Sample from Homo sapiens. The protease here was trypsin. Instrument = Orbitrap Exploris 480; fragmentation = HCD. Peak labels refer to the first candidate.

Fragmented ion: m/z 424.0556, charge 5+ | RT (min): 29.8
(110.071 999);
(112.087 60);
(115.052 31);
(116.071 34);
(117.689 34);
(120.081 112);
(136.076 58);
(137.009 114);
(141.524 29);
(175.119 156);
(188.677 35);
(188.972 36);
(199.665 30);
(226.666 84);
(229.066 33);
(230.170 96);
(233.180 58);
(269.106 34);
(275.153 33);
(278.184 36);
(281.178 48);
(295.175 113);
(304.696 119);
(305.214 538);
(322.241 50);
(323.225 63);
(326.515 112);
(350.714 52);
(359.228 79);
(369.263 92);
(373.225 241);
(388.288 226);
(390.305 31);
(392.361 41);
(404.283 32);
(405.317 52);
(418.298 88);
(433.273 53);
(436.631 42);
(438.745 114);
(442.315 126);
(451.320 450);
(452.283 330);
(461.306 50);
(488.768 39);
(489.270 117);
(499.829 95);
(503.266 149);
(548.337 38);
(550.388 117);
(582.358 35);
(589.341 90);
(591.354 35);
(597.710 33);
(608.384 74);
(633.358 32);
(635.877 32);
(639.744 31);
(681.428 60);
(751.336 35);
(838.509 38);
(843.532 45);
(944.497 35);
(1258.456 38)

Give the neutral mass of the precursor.
2115.242 Da = 5 × (m/z − 1.00728).

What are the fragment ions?
451.32 -> y(1), 442.32 -> y(2)++, 499.83 -> y(3)++, 452.28 -> b(1), 608.38 -> b(2), 304.70 -> b(2)++, 373.23 -> b(3)++, 438.75 -> b(4)++, 503.27 -> b(5)++, 591.35 -> b(2)-NH3, 269.11 -> int(HM), 548.34 -> int(DK(+304.21)), 110.07 -> imm H, 112.09 -> imm R-NH3, 120.08 -> imm F, 305.21 -> cleaved tag

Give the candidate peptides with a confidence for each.
(+304.21)-FRHMEIDK(+304.21)K(+304.21) [very high, 99%]

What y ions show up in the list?
y1, y2 and y3.

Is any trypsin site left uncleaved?
The sequence shows 2: after R2 and K8.

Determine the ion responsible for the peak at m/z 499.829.
m/z 499.829 is assigned as y(3)++, that is, the last 3 residues (DKK), charge 2+.

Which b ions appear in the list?
b1, b2, b3, b4 and b5.